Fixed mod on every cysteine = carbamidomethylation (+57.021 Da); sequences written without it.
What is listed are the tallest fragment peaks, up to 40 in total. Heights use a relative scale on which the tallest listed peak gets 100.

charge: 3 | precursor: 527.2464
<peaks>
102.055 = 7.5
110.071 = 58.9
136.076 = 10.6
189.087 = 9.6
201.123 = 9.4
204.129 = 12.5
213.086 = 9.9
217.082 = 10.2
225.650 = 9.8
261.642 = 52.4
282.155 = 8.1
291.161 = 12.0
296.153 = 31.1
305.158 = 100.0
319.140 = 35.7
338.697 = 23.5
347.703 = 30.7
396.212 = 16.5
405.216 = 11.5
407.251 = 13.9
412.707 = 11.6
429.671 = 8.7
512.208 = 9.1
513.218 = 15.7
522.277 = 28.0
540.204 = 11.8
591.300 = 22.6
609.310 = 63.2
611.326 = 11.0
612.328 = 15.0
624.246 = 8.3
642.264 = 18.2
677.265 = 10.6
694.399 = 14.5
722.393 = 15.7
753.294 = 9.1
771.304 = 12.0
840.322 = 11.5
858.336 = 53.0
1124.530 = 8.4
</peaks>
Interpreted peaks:
102.055	imm(E)
110.071	imm(H)
136.076	imm(Y)
189.087	internal SE-28
201.123	internal SI
204.129	b3^2
217.082	internal SE
261.642	b4^2
296.153	b5-18^2
305.158	b5^2
319.140	y2
396.212	b7-18^2
405.216	b7^2
407.251	b3
429.671	y7^2
513.218	y4
522.277	b4
591.300	b5-18
609.310	b5
624.246	y5-18
642.264	y5
694.399	a6
722.393	b6
753.294	y6-18
771.304	y6
840.322	y7-18
858.336	y7
1124.530	b10
Proposed sequence: RLHDSISEEGHHY
Est. probability: 99%
Close rivals: nothing close
Modifications: none
Theoretical neutral mass: 1578.7175 Da
Intensity explained: 80%
From protein: Calcium/calmodulin-dependent protein kinase type II subunit alpha (CAMK2A, Q9UQM7)
Cleavage: one end was not made by the enzyme

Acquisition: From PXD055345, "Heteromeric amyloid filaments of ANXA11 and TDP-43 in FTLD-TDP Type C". The sample is from Homo sapiens. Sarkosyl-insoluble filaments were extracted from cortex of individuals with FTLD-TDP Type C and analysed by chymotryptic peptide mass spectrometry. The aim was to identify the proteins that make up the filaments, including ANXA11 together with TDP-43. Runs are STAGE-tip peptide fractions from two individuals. Recorded for this sample: material: prefrontal cortex, sarkosyl-insoluble filament extract; clinical group: FTLD-TDP type C; extract: sarkosyl-insoluble, chymotrypsin digest; fraction: 1. Proteins were digested with chymotrypsin. The spectra come from Q Exactive Plus, and fragmentation was by HCD.